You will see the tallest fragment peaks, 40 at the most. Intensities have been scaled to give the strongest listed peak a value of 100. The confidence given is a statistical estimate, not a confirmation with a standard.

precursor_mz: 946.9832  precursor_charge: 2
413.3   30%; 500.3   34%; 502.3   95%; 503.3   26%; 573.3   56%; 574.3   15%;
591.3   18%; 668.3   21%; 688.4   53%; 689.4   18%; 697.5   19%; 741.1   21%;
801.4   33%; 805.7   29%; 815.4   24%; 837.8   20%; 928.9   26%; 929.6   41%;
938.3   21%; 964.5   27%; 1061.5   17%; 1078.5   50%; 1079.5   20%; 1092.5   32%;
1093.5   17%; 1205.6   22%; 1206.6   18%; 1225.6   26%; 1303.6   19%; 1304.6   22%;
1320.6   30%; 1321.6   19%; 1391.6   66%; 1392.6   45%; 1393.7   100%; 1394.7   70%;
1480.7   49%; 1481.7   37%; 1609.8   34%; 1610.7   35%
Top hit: (+57.02)-IIESPAFNYLDAPVMR (moderate)
Assigned peaks:
413.3  b3
500.3  b4
502.3  y4
503.3  y4 M+1
573.3  y5
574.3  y5 M+1
668.3  b6
688.4  y6
689.4  y6 M+1
697.5  y12++
741.1  y13++
801.4  y7
805.7  y14++
815.4  b7
938.3  p-H2O++
964.5  y8
1061.5  y9-NH3
1078.5  y9
1079.5  y9 M+1
1092.5  b9
1093.5  b9 M+1
1205.6  b10
1206.6  b10 M+1
1225.6  y10
1303.6  b11-NH3
1320.6  b11
1321.6  b11 M+1
1391.6  b12
1392.6  b12 M+1
1393.7  y12
1394.7  y12 M+1
1480.7  y13
1481.7  y13 M+1
1609.8  y14
1610.7  y14 M+1

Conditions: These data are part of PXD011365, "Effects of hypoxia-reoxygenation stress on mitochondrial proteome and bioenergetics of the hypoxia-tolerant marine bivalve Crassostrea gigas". Sample: Magallana gigas. Protease used: trypsin. The fragmentation method was CID. Fragment m/z values are accurate only to about 0.5.